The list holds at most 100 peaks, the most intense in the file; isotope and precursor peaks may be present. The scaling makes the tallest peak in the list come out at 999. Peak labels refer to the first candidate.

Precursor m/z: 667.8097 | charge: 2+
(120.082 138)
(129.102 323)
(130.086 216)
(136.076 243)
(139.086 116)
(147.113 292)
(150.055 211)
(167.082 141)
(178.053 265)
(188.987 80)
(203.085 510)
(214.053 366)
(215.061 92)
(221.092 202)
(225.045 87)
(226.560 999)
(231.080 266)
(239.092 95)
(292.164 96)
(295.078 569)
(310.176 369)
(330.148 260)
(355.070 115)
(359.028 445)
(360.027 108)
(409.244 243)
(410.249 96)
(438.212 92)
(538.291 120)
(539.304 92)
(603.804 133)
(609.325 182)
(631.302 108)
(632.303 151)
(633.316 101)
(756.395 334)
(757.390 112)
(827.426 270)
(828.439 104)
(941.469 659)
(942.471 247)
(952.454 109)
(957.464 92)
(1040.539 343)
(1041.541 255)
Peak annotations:
imm(F)	120.08
y1-H2O	129.10
y1-NH3	130.09
imm(Y)	136.08
y1	147.11
b2-CH4SO	231.08
y2-H2O	292.16
b2	295.08
y2	310.18
b3-CH4SO	330.15
y3	409.24
y3+i	410.25
y4	538.29
y5	609.33
y6	756.40
y7	827.43
y8	941.47
y8+i	942.47
y9	1040.54
y9+i	1041.54
Shortlist: {"M[Oxidation]M[Oxidation]VNAFAEVYK": "firm"}
PTMs: oxidation on M1 and oxidation on M2
Calculated monoisotopic mass: 1333.6046 Da
Mass error: +0.2 ppm
Explained intensity: 53%
Bonds covered: 9 of 10
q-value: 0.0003
Protein: Glutamate dehydrogenase (Ferpe_1357, H9UD41)
Species: Fervidobacterium pennivorans
Order not shown by the fragments: none

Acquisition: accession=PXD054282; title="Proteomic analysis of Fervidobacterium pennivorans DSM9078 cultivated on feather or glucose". Source organism: Fervidobacterium pennivorans DSM 9078. Sample details: strain: DSM 9078; genome: CP003260. Protease used: trypsin. Instrument = Orbitrap Exploris 480.